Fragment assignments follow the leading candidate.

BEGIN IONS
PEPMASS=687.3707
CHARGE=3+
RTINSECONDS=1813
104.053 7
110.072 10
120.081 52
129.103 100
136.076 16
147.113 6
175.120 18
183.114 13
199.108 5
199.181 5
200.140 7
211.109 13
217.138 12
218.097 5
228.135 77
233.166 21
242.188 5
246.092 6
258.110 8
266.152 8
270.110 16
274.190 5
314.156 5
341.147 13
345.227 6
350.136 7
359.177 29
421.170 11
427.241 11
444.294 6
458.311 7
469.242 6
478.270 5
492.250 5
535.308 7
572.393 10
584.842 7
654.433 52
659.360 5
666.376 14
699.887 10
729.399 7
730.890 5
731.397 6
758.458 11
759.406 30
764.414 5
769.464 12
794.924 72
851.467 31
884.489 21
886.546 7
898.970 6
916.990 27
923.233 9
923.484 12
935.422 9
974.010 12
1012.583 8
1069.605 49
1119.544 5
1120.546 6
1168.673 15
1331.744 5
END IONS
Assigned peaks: y(1) 175.12 | y(2) 274.19 | y(4) 458.31 | y(6) 654.43 | y(7) 769.46 | y(8) 884.49 | y(9) 1012.58 | y(10) 1069.61 | y(10)^2+ 535.31 | y(11) 1168.67 | y(11)^2+ 584.84 | y(12) 1331.74 | y(12)^2+ 666.38 | y(13)^2+ 730.89 | y(14)^2+ 759.41 | y(15)^2+ 794.92 | y(16)^2+ 851.47 | y(17)^2+ 916.99 | y(18)^2+ 974.01 | b(2) 228.14 | b(3) 359.18 | b(2)-NH3 211.11 | a(2) 200.14 | int(NM-CO) 218.10 | int(NM) 246.09 | int(AGE) 258.11 | int(GEY) 350.14 | imm. M 104.05 | imm. Y 136.08 | y(13)^2+ isotope 731.40
Best hit: LNMIAGEYVGKDDPVAIVR
Est. probability: 99%
Formula: C91H150N24O28S
Theoretical neutral mass: 2059.0772 Da
Error: +6.3 ppm
Matched intensity: 58%
Backbone bonds with an ion: 16 of 18
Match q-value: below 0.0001
Protein match: Fructose-1,6-bisphosphate aldolase/phosphatase (fbp, Q6M0F4)
Protein positions: 222-240
Organism: Methanococcus maripaludis
Residues the ladder does not order: P14-V15, A16-I17

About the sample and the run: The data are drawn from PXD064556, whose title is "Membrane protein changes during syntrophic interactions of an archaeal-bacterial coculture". Organisms in this study: Nitratidesulfovibrio vulgaris str. Hildenborough and Methanococcus maripaludis S2. Sample details: material: whole cells; medium: CCMA medium, anaerobic, 37 °C; time: stationary phase. Digested with trypsin. The fragmentation method was HCD, and the measurements were made on Orbitrap Exploris 480.